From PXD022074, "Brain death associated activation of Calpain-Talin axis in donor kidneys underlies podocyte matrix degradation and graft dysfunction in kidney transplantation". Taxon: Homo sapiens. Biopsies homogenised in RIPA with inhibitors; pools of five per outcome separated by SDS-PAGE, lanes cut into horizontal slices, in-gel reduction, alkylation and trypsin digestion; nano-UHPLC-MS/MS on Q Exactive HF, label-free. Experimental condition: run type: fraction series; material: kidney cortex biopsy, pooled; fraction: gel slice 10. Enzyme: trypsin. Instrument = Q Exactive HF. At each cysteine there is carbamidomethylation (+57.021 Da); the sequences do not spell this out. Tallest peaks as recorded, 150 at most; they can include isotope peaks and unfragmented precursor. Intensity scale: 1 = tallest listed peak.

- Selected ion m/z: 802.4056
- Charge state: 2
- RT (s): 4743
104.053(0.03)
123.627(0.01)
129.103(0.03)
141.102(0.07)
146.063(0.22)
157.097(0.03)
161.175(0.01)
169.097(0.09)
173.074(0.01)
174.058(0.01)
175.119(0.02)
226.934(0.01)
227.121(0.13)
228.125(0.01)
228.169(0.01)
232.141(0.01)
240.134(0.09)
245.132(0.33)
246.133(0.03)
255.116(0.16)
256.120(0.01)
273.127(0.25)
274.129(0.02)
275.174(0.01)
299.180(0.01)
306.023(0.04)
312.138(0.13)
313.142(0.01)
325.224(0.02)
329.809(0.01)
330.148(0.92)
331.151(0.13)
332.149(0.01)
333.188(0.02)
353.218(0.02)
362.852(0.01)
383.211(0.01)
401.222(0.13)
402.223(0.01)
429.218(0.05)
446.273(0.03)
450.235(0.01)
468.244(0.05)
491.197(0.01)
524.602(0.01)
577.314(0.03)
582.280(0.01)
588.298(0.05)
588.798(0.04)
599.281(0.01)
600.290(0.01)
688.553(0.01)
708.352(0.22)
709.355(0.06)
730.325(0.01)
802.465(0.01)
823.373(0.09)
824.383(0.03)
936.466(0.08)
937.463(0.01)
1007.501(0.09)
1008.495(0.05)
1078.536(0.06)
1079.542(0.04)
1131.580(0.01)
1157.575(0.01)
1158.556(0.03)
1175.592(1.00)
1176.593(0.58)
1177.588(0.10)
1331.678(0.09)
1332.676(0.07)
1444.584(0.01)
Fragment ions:
m/z 104.053: immonium M
m/z 129.103: internal VG-CO
m/z 141.102: internal PA-CO
m/z 146.063: a1
m/z 157.097: internal VG
m/z 169.097: internal PA
m/z 174.058: b1
m/z 175.119: y1
m/z 232.141: y2
m/z 240.134: internal PAA
m/z 245.132: a2
m/z 246.133: a2 isotope
m/z 255.116: b2-H2O
m/z 256.120: b2-H2O isotope
m/z 273.127: b2
m/z 274.129: b2 isotope
m/z 312.138: b3-H2O
m/z 313.142: b3-H2O isotope
m/z 330.148: b3
m/z 331.151: b3 isotope
m/z 333.188: y3
m/z 353.218: internal VGVP
m/z 401.222: a4
m/z 402.223: a4 isotope
m/z 429.218: b4
m/z 446.273: y4
m/z 468.244: internal PAALD
m/z 491.197: internal LDMM
m/z 577.314: y5
m/z 588.298: y11++
m/z 588.798: y11++ isotope
m/z 599.281: internal PAALDM
m/z 600.290: internal PAALDM isotope
m/z 708.352: y6
m/z 709.355: y6 isotope
m/z 823.373: y7
m/z 824.383: y7 isotope
m/z 936.466: y8
m/z 937.463: y8 isotope
m/z 1007.501: y9
m/z 1078.536: y10
m/z 1079.542: y10 isotope
m/z 1157.575: y11-H2O
m/z 1175.592: y11
m/z 1176.593: y11 isotope
m/z 1177.588: y11 2nd isotope
m/z 1331.678: y13
m/z 1332.676: y13 isotope
Assignment: (ac)-MVGVPAALDMMLTGR
Confidence: 85%
Other possibilities: none of these (15%)
Mods: acetylation on the N-terminus | Explained intensity: 92% | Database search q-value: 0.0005 | Taxon: Homo sapiens | Precursor neutral mass: 1602.797 Da | Order not shown by the fragments: none